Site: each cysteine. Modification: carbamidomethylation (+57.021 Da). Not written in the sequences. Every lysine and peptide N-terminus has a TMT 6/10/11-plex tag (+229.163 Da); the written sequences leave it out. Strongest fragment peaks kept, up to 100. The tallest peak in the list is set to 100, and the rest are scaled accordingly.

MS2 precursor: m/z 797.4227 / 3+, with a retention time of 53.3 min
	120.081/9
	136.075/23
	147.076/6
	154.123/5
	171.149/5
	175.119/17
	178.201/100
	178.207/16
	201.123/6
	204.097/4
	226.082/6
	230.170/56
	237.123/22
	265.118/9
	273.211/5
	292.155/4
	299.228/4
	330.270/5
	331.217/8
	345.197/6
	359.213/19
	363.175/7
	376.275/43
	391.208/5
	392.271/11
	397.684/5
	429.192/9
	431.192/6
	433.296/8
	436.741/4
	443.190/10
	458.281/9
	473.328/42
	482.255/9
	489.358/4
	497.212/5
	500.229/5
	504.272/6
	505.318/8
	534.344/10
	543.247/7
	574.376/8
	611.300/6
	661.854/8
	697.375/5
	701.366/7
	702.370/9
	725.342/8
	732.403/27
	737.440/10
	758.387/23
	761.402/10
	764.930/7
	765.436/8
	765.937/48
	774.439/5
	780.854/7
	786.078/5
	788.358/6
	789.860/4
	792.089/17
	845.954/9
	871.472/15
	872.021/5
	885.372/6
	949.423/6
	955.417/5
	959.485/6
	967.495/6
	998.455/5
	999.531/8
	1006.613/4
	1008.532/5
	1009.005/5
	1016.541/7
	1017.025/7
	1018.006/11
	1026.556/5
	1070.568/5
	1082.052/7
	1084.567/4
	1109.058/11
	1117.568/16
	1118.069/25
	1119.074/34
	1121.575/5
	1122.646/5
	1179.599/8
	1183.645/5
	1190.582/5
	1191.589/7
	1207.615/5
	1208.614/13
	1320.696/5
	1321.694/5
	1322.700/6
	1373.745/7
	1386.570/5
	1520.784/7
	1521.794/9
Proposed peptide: EVNEGIQALSNSEEERK
How sure: very high
Modified residues: only the fixed ones | Monoisotopic mass: 2389.2491 Da | Mass error: -1.2 ppm | Matched intensity: 21% | Bonds covered: 10 of 16 | Protein match: Formin-binding protein 4 (Fnbp4, Q6ZQ03) | Location: 307-323 | Protein's organism: Mus musculus
Labelled peaks: 230.170 (intact tag), 376.275 (y1), 758.387 (b5), 359.213 (b1), 871.472 (b6), 458.281 (b2), 999.531 (b7), 331.217 (y3++), 701.366 (b4), 1191.589 (y8-NH3 isotope), 1322.700 (y9 2nd isotope), 1321.694 (y9 isotope), 1190.582 (y8-NH3), 1207.615 (y8), 1070.568 (b8), 1183.645 (b9), 1320.696 (y9)

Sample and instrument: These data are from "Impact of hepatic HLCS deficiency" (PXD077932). The analysed material came from Mus musculus. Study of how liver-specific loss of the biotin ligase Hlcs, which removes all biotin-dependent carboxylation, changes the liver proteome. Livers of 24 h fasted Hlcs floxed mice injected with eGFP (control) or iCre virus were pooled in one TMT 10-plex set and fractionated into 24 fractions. Proteolysis was carried out with trypsin. Instrument used: Orbitrap Fusion Lumos. Fragmentation used: HCD.